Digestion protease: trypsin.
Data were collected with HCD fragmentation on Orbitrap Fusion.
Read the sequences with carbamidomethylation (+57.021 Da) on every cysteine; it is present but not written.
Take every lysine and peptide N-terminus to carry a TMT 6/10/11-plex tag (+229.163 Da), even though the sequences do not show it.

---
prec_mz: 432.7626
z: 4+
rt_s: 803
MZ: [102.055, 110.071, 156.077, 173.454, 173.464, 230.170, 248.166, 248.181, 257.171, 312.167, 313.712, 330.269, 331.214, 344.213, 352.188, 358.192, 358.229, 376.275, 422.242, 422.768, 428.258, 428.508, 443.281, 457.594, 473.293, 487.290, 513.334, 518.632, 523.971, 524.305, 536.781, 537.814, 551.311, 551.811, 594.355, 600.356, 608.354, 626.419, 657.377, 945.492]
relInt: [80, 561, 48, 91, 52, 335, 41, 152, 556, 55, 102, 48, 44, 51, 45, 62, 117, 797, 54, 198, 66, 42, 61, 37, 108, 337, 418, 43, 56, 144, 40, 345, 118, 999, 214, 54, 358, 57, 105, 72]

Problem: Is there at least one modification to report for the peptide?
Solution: No modifications to list.

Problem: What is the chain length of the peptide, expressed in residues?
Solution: 8 residues long.

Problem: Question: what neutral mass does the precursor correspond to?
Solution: That works out to 1727.021 Da: (m/z − 1.00728) × 4.

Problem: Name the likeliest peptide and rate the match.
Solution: QEKEELHK
Probability correct: 0.99
Close rivals: none

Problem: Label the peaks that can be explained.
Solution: 102.055 (E immonium); 110.071 (H immonium); 230.170 (intact tag); 257.171 (y2++); 313.712 (y3++); 358.229 (b1); 376.275 (y1); 422.768 (b3++); 428.258 (p-H2O++++); 428.508 (p-NH3++++); 487.290 (b4++); 513.334 (y2); 551.811 (b5++); 608.354 (b6++); 626.419 (y3)

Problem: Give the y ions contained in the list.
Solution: y1, y2 and y3.